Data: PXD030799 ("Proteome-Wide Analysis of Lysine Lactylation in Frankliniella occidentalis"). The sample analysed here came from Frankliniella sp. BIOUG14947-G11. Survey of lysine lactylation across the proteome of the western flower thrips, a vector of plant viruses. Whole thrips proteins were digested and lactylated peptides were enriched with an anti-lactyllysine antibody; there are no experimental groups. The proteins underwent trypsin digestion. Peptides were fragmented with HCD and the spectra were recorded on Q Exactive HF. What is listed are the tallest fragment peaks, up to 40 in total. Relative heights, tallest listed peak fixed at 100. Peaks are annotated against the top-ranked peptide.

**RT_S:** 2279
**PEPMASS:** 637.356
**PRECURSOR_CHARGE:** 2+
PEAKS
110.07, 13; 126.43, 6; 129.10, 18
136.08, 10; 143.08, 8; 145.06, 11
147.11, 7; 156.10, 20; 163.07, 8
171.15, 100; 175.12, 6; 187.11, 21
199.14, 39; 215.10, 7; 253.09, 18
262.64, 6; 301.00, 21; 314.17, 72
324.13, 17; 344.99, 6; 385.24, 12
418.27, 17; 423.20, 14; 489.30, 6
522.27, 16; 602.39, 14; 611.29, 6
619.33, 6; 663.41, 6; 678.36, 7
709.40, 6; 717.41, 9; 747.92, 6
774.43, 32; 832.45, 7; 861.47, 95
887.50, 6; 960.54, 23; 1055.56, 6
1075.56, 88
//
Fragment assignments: 147.11 is y1 | 418.27 is y3 | 489.30 is y4 | 602.39 is y5 | 717.41 is y6 | 774.43 is y7 | 861.47 is y8 | 960.54 is y9 | 1075.56 is y10 | 199.14 is b2 | 314.17 is b3 | 129.10 is y1-H2O | 171.15 is a2 | 145.06 is int(SG) | 187.11 is int(VS) | 215.10 is int(VD) | 385.24 is int(LAK[Lactyl])
Proposed peptide: VVDVSGDLAK[Lactyl]AK - highly likely, 90%
Modifications: lactylation on K10; Chemical formula: C55H96N14O20; Monoisotopic mass: 1272.6925 Da; Matched intensity: 72%; Cleavages seen: 9 of 11; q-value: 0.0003; Residues whose order the peaks leave open: K10-A11